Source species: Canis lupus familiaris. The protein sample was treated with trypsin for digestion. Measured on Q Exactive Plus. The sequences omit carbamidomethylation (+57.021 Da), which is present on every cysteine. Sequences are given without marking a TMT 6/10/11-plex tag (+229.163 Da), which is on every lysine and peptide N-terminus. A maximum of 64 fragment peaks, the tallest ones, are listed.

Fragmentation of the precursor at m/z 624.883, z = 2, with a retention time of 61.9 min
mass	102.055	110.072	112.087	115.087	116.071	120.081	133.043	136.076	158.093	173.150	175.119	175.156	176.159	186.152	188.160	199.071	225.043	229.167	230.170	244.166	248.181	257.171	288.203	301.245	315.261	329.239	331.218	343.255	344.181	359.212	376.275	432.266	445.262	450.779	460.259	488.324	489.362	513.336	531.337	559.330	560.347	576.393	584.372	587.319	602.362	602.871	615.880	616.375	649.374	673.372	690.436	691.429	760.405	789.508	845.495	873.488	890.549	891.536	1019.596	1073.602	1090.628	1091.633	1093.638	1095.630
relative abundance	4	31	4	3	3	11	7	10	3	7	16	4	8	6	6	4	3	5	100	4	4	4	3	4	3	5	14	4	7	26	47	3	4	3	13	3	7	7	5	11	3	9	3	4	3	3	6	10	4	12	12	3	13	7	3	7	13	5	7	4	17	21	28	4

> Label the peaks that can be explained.
ion	m/z
y1	376.275
y2	489.362
y3	576.393
y4	690.436
y5	789.508
y6	890.549
b1	359.212
b2	460.259
b3	559.330
b4	673.372
b5	760.405
b6	873.488
a1	331.218
a2	432.266
a3	531.337
a6	845.495
p-H2O²⁺	615.880
p-NH3²⁺	616.375
Imm-E	102.055
intact tag	230.170

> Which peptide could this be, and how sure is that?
{"ETVNSLK": 0.99}

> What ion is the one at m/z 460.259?
m/z 460.259 = b2; the first 2 residues (ET), charge 1+.

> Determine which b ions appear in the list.
b1, b2, b3, b4, b5 and b6.